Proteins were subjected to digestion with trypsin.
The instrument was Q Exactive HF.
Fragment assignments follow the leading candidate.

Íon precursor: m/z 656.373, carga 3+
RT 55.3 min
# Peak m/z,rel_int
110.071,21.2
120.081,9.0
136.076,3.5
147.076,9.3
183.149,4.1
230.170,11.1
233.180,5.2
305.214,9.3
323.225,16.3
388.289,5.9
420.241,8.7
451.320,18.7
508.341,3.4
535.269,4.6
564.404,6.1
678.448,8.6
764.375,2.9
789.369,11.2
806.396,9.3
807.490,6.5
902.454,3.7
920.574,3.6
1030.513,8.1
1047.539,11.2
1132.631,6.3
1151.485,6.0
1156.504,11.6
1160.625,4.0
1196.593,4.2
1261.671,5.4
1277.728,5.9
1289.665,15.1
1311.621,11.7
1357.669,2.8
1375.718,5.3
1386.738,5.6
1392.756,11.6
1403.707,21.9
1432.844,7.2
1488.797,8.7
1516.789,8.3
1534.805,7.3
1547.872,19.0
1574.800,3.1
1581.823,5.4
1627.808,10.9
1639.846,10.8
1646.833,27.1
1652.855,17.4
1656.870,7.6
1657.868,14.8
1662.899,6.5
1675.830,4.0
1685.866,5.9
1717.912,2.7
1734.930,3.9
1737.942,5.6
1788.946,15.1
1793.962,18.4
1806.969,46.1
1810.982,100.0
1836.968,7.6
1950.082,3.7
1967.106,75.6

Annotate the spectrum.
451.320: y1 +K(+304.21); 564.404: y2 +L; 678.448: y3 +N; 807.490: y4 +E; 920.574: y5 +I; 1432.844: y9; 1547.872: y10 +D; 420.241: b1 +(+304.21)-D; 535.269: b2 +D; 806.396: b4 +RD; 1047.539: b6 +LQ; 1160.625: b7 +I; 1289.665: b8 +E; 1403.707: b9 +N; 1516.789: b10 +L; 789.369: b4-NH3; 902.454: b5-NH3; 1030.513: b6-NH3; 1132.631: a7; 1261.671: a8; 1375.718: a9; 1488.797: a10; 1967.106: precursor; 305.214: whole tag

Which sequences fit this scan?
  (+304.21)-DDRDLQIENLK(+304.21) (99%)

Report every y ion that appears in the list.
y1, y2, y3, y4, y5, y9 and y10.